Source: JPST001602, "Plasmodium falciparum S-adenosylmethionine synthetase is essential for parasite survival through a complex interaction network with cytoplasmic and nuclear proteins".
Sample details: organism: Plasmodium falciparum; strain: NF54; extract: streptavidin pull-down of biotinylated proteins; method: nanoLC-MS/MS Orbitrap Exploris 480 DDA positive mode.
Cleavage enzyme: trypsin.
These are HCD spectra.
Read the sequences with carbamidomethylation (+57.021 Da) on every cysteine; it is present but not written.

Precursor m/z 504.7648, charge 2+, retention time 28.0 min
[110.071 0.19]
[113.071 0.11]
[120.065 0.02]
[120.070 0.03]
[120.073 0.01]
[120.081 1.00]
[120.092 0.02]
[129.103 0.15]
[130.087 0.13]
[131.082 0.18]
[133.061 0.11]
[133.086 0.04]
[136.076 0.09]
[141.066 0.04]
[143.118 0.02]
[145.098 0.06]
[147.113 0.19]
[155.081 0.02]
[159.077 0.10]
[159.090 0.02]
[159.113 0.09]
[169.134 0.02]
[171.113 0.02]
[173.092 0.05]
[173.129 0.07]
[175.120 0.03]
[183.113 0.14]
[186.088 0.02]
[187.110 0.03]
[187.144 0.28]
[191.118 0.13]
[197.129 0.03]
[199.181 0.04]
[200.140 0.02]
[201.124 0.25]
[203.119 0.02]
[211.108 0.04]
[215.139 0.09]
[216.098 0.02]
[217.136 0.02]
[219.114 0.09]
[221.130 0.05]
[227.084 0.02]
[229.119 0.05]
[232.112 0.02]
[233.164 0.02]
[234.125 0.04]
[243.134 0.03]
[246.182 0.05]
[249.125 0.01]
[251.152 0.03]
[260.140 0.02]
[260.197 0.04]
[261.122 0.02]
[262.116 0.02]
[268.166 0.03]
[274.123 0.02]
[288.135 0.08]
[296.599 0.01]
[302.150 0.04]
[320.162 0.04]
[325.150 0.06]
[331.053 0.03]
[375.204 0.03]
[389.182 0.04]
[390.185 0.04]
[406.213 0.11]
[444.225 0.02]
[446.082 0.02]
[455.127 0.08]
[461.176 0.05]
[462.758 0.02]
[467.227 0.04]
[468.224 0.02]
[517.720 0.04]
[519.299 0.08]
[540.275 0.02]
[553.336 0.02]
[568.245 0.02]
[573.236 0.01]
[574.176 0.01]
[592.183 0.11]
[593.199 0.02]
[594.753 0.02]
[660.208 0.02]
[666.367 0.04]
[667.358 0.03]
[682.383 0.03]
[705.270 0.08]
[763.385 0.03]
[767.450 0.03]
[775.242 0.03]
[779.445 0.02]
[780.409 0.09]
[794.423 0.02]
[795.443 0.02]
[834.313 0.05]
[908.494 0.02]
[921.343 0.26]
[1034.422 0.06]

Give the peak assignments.
120.081  immonium F
129.103  y1-H2O
130.087  y1-NH3
147.113  y1
201.124  a2
211.108  b2-H2O
229.119  b2
246.182  y2
325.150  b3-H2O
375.204  internal NFI
389.182  y3-NH3
406.213  y3
519.299  y4
666.367  y5
763.385  y6-NH3
780.409  y6

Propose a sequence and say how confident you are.
EVNFICVK
Posterior probability: 99%